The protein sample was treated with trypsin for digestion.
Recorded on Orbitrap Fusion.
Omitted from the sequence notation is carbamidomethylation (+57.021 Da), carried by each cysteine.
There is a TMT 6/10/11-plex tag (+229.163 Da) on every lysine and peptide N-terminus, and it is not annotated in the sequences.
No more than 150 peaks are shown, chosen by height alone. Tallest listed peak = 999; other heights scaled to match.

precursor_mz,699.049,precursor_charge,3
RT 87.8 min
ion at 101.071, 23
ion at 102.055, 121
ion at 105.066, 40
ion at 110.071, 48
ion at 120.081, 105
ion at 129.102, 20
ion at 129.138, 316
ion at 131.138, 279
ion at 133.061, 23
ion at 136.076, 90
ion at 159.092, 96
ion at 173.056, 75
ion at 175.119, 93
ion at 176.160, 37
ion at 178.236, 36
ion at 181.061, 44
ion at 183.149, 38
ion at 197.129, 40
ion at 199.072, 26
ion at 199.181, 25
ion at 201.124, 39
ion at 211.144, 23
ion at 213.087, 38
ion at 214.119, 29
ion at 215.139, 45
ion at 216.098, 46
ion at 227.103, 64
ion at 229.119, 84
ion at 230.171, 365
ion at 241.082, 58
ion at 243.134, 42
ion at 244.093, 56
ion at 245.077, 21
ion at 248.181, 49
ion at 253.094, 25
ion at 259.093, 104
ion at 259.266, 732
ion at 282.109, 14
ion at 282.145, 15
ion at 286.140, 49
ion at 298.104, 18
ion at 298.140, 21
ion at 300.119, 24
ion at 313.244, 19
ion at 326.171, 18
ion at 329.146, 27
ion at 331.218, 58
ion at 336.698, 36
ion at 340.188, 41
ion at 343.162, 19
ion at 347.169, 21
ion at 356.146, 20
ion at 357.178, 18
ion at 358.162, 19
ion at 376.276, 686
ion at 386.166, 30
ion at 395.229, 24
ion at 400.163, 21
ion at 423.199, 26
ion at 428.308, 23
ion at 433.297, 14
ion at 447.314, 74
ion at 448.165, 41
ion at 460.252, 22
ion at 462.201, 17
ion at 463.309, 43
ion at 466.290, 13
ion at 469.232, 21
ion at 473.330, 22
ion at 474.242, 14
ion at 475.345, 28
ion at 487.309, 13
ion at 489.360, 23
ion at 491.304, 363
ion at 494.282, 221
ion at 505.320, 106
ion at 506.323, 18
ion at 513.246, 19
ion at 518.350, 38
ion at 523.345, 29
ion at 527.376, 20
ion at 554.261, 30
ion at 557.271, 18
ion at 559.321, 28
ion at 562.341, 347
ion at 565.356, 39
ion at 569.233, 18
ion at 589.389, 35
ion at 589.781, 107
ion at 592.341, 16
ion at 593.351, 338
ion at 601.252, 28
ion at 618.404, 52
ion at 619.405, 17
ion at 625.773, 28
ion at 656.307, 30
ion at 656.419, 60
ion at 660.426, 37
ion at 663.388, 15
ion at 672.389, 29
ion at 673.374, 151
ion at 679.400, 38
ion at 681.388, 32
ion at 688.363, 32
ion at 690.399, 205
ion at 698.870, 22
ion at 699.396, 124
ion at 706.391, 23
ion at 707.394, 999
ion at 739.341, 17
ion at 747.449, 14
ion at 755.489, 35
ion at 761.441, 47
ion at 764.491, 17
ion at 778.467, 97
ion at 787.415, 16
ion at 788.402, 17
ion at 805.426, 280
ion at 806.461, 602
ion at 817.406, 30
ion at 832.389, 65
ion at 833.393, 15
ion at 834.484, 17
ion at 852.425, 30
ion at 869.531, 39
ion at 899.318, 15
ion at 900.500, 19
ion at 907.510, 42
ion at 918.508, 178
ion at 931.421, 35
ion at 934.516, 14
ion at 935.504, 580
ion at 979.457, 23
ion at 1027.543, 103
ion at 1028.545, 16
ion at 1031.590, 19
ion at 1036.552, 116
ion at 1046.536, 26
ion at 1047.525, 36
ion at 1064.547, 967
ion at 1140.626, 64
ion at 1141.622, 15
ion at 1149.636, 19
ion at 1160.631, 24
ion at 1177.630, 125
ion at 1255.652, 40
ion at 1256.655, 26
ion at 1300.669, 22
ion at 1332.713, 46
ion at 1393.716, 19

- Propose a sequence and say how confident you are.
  {"TYVNVEEILDQADK": "high"}

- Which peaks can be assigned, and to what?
  101.07 [imm. Q] | 102.06 [imm. E] | 129.14 [reporter ion] | 131.14 [reporter ion] | 136.08 [imm. Y] | 201.12 [VE-28 internal] | 214.12 [VN internal] | 215.14 [EI-28 internal] | 216.10 [DQ-28 internal] | 229.12 [VE internal] | 230.17 [whole tag] | 241.08 [EE-18 internal] | 243.13 [EI internal] | 244.09 [DQ internal] | 259.09 [EE internal] | 331.22 [b1] | 336.70 [y4-18^2+] | 343.16 [NVE internal] | 357.18 [LDQ internal] | 358.16 [VEE internal] | 376.28 [y1] | 466.29 [a2] | 491.30 [y2] | 494.28 [b2] | 562.34 [y3] | 565.36 [a3] | 593.35 [b3] | 672.39 [y4-18] | 673.37 [y4-17] | 679.40 [a4] | 690.40 [y4] | 707.39 [b4] | 778.47 [a5] | 787.42 [y5-18] | 788.40 [y5-17] | 805.43 [y5] | 806.46 [b5] | 900.50 [y6-18] | 907.51 [a6] | 918.51 [y6] | 935.50 [b6] | 1031.59 [y7] | 1036.55 [a7] | 1046.54 [b7-18] | 1047.53 [b7-17] | 1064.55 [b7] | 1149.64 [a8] | 1160.63 [y8] | 1177.63 [b8]